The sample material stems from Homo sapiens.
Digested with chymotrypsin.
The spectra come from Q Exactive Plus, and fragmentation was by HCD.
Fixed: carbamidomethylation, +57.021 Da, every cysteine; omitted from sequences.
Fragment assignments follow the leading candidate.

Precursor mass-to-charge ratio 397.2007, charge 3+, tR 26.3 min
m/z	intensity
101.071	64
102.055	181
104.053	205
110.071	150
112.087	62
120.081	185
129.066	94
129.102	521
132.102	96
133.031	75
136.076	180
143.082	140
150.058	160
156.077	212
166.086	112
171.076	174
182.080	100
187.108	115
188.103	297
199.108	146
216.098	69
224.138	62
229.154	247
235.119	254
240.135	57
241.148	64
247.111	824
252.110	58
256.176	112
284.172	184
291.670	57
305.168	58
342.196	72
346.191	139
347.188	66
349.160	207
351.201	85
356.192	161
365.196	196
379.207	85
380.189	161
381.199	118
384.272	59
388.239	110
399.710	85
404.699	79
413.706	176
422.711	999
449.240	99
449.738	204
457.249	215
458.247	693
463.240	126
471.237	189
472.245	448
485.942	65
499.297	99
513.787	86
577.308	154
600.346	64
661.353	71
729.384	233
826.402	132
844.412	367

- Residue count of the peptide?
  10 amino acid residues.

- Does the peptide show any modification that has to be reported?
  No, there is none to report.

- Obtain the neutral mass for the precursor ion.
  The expression (m/z − 1.00728) × 3 evaluates to 1188.580 Da.

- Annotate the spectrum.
  - 150.058: y1
- 247.111: y2
- 256.176: b2
- 384.272: b3
- 499.297: b4
- 600.346: b5
- 729.384: b6
- 365.196: b6^2
- 844.412: b7
- 422.711: b7^2
- 472.245: b8^2
- 120.081: b2-NH3^2
- 241.148: b4-H2O^2
- 291.670: b5-H2O^2
- 356.192: b6-H2O^2
- 826.402: b7-H2O
- 413.706: b7-H2O^2
- 463.240: b8-H2O^2
- 102.055: Imm-E
- 104.053: Imm-M
- 112.087: Imm-R-NH3

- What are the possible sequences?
  1. RVKDTEDVPM: very strong

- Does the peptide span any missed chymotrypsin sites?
  Zero missed sites.

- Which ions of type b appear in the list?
  b2, b3, b4, b5, b6, b7 and b8.

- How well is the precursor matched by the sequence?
  The m/z should be 397.2009 in theory, so the error is -0.5 ppm.